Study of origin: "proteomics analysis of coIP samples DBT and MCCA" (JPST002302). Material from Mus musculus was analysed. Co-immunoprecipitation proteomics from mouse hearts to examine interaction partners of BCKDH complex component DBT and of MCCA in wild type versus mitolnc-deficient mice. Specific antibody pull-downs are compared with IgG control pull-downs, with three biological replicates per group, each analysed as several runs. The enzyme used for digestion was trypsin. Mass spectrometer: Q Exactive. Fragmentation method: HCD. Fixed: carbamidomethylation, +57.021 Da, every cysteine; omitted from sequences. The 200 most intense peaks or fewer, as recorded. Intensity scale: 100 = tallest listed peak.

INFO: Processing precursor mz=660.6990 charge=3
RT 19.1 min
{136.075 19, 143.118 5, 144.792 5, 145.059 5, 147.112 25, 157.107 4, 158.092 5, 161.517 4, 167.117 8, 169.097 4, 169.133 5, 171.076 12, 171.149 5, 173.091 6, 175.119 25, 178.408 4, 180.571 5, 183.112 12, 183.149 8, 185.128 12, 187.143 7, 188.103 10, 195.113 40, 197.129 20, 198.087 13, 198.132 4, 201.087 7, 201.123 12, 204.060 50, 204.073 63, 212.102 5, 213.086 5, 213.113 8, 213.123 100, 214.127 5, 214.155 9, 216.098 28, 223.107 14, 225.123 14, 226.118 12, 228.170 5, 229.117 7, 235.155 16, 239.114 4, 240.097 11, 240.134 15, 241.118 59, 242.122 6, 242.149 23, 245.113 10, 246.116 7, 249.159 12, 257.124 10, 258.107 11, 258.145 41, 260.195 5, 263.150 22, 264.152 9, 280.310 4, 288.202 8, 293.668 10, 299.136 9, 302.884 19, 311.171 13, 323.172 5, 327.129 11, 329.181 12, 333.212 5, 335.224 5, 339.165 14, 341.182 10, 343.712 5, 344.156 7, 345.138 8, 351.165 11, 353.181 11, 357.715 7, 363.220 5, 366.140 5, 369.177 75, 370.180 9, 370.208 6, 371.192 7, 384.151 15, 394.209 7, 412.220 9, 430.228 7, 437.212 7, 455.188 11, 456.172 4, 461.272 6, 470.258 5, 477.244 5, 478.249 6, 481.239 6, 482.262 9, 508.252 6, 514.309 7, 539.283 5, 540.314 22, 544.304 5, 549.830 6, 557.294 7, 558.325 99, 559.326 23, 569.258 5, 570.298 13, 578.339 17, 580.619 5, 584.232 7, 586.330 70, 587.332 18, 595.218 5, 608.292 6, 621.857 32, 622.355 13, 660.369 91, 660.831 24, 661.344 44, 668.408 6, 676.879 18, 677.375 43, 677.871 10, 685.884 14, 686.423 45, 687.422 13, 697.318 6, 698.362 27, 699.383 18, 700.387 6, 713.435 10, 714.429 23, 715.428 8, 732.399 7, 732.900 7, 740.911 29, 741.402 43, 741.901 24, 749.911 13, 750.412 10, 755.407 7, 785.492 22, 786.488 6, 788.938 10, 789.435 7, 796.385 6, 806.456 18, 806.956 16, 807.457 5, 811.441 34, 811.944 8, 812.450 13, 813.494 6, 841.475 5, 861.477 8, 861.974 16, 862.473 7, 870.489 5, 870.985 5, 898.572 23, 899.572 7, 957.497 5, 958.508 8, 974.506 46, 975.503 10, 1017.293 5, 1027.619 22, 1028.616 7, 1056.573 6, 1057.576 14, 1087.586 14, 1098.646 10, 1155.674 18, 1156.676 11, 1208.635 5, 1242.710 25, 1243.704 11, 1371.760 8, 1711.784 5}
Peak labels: 147.112 (y1+ +K); 333.212 (y3+ +SV); 461.272 (y5+ +GA); 558.325 (y6+ +P); 686.423 (y7+ +K); 343.712 (y7++); 785.492 (y8+ +V); 898.572 (y9+ +L); 1027.619 (y10+ +E); 514.309 (y10++); 1098.646 (y11+ +A); 549.830 (y11++); 1155.674 (y12+ +G); 578.339 (y12++); 1242.710 (y13+ +S); 621.857 (y13++); 685.884 (y14++ +Q); 749.911 (y15++ +Q); 806.456 (y16++ +L); 870.489 (y17++ +Q); 241.118 (b2+ +(+26)-DV); 369.177 (b3+ +Q); 482.262 (b4+ +L); 228.170 (y2-H2O+); 540.314 (y6-H2O+); 668.408 (y7-H2O+); 676.879 (y14-H2O++); 677.375 (y14-NH3++); 740.911 (y15-H2O++); 741.402 (y15-NH3++); 861.477 (y17-H2O++); 861.974 (y17-NH3++); 223.107 (b2-H2O+); 351.165 (b3-H2O+); 213.123 (a2+); 341.182 (a3+); 145.059 (SG internal); 173.091 (AE-CO internal); 188.103 (QS-CO internal); 198.087 (QS-H2O internal); 201.087 (AE internal); 214.155 (QL-CO internal); 216.098 (QS internal); 226.118 (PGA internal); 240.097 (GAE-H2O internal); 240.134 (ASV-H2O internal); 242.149 (QL internal); 257.124 (QQ internal); 258.107 (GAE internal); 258.145 (ASV internal); 344.156 (QQS internal); 345.138 (SGAE internal); 370.208 (QLQ internal); 371.192 (GAEL internal); 412.220 (PGASV internal); 214.127 (a2+ isotope); 242.122 (b2+ isotope); 370.180 (b3+ isotope); 559.326 (y6+ isotope); 622.355 (y13++ isotope); 677.871 (y14-NH3++ isotope); 687.422 (y7+ isotope); 741.901 (y15-NH3++ isotope); 750.412 (y15++ isotope); 786.488 (y8+ isotope); 806.956 (y16++ isotope); 807.457 (y16++ 2nd isotope); 862.473 (y17-NH3++ isotope); 870.985 (y17++ isotope); 899.572 (y9+ isotope); 1028.616 (y10+ isotope); 1156.676 (y12+ isotope); 1243.704 (y13+ isotope)
Rank 1: (+26)-DVQLQQSGAELVKPGASVK, probability 75%
Measured neutral mass: 1979.075 Da